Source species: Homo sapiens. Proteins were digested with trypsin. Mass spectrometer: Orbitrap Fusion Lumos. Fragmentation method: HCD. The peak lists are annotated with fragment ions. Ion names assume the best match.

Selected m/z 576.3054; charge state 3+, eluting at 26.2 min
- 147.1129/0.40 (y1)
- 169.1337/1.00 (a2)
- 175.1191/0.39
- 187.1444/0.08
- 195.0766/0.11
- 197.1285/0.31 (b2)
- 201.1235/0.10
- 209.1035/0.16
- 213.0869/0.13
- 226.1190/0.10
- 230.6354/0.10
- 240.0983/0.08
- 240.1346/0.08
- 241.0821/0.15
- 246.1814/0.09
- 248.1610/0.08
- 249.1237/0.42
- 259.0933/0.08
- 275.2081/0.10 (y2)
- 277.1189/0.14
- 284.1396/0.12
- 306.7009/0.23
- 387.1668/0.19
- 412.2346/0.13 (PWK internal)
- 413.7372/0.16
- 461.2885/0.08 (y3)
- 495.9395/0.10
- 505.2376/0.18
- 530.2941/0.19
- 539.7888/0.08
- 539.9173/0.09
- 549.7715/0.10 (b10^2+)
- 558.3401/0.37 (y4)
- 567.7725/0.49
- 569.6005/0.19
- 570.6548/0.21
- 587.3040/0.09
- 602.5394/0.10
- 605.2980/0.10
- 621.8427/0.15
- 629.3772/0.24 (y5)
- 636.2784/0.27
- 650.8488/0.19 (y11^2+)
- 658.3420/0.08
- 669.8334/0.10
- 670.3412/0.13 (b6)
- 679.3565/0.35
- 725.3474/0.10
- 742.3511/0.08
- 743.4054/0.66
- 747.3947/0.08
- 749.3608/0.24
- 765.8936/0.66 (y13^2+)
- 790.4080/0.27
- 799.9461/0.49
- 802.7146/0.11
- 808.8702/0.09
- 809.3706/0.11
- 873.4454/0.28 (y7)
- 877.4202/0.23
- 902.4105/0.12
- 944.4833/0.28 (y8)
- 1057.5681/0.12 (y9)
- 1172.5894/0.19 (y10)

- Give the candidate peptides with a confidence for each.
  {"PVTEKDLAEDAPWKK": "99%"}

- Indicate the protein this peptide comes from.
  Filamin-B (FLNB, O75369), residues 2 to 16.

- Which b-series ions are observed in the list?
  b2, b6 and b10.

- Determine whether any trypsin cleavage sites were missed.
  Uncut after K5 and K14; total 2.